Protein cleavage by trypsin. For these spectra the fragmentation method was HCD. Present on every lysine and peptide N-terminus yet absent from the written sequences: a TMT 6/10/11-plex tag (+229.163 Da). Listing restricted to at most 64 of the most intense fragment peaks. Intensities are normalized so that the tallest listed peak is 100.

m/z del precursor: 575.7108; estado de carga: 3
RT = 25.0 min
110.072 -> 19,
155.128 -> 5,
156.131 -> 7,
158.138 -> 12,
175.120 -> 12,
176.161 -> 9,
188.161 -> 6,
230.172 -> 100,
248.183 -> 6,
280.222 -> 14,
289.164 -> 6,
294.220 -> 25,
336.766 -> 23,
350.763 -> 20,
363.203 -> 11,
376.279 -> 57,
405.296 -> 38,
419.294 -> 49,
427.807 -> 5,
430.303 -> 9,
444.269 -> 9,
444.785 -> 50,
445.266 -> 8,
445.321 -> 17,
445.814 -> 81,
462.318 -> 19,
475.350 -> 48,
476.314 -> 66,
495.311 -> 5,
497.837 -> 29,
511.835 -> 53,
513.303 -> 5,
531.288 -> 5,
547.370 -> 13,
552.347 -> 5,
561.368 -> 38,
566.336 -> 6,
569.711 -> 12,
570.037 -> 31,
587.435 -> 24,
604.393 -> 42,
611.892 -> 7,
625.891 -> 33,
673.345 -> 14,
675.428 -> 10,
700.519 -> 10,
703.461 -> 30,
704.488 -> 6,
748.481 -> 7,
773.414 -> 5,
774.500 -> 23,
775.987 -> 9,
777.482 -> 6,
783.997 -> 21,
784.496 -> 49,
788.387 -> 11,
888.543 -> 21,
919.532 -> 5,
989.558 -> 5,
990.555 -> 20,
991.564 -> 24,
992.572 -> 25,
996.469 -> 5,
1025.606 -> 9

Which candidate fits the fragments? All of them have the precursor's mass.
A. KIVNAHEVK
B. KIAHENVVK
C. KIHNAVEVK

Chosen: C (KIHNAVEVK). Match counts for b and y ions: 12 for A, 10 for B and 18 for C.

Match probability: 99%
Ions assigned:
mz,ion
376.279,y1
475.350,y2
604.393,y3
703.461,y4
774.500,y5
888.543,y6
1025.606,y7
513.303,y7++
587.435,b1
294.220,b1++
700.519,b2
350.763,b2++
419.294,b3++
476.314,b4++
511.835,b5++
561.368,b6++
625.891,b7++
675.428,b8++
569.711,p-H2O+++
570.037,p-NH3+++
110.072,imm H
230.172,intact tag